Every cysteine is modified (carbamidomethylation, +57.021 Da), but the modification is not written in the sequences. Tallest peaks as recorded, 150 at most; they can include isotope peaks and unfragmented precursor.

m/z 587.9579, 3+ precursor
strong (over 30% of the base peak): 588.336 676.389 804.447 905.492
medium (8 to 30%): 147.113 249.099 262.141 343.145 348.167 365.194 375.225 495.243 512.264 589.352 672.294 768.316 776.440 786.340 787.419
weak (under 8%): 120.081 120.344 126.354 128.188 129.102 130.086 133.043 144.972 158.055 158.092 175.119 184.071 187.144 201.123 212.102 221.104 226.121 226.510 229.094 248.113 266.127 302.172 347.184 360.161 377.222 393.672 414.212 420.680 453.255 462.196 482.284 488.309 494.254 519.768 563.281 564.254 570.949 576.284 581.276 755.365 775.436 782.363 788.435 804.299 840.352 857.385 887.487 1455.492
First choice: QHVFCNATQSTLLDK
Probability: 99%
Other contenders: none in contention
Chemical formula: C75H120N22O25S
Monoisotopic mass: 1760.8516 Da
Error: +0.2 ppm
Matched intensity: 62%
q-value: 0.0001
Residues the ladder does not order: Q1-H2, S10-T11
Peak identities:
147.113 y1
262.141 y2
375.225 y3
488.309 y4
676.389 y6
804.447 y7
905.492 y8
453.255 y8++
266.127 b2
365.194 b3
512.264 b4
672.294 b5
786.340 b6
393.672 b6++
857.385 b7
129.102 y1-H2O
130.086 y1-NH3
787.419 y7-NH3
887.487 y8-H2O
248.113 b2-H2O
249.099 b2-NH3
347.184 b3-H2O
348.167 b3-NH3
494.254 b4-H2O
495.243 b4-NH3
768.316 b6-H2O
840.352 b7-NH3
420.680 b7-NH3++
302.172 STL internal
120.081 immonium F
133.043 immonium C(cam)

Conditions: The study's record names Spodoptera frugiperda and Trichoplusia ni. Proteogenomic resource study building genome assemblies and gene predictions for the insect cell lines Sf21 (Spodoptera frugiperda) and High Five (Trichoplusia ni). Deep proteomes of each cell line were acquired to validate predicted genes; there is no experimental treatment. Experimental condition: strain: High Five; material: cells; extract: tryptic peptides, high pH reversed-phase prefractionated; method: MaxQuant Andromeda peak list, HCD FTMS. Proteins were subjected to digestion with trypsin. The software merged each recognised isotope cluster into one peak at charge 1.